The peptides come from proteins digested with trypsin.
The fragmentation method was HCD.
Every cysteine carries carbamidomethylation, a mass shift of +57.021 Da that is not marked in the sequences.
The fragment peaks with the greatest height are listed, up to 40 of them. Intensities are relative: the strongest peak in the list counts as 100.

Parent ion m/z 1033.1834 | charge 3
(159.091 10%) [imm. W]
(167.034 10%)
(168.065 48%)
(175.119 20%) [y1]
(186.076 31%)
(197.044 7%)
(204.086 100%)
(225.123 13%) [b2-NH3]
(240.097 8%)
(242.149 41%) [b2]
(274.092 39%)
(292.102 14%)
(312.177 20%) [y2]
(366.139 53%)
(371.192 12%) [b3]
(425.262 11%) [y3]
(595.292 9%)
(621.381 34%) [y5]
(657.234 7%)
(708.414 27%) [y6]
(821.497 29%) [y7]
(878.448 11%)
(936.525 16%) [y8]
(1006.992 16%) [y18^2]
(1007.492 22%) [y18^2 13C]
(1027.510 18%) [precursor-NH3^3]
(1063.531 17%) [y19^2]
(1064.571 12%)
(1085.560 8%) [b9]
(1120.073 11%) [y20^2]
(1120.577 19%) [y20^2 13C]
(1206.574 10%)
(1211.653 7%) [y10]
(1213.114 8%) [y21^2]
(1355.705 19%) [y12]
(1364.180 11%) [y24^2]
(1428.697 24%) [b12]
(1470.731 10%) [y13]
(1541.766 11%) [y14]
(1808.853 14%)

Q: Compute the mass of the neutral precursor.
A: The neutral mass is 3096.528 Da, from (m/z − 1.00728) × 3.

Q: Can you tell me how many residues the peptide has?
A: A total of 27 residues.

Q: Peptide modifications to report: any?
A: No, nothing to report.

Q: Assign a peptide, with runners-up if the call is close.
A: LQETSNWLLSQQQADGSFQDLSPVIHR
Conf.: very strong, 99%

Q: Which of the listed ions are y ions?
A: y1, y2, y3, y5, y6, y7, y8, y10, y12, y13, y14, y18, y19, y20, y21 and y24.

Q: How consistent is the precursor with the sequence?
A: Since the calculated m/z is 1033.1828, the error works out to +0.6 ppm.

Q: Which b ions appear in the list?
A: b2, b3, b9 and b12.

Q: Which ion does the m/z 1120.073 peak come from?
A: m/z 1120.073 = y20^2; the last 20 residues (LLSQQQADGSFQDLSPVIHR), charge 2+.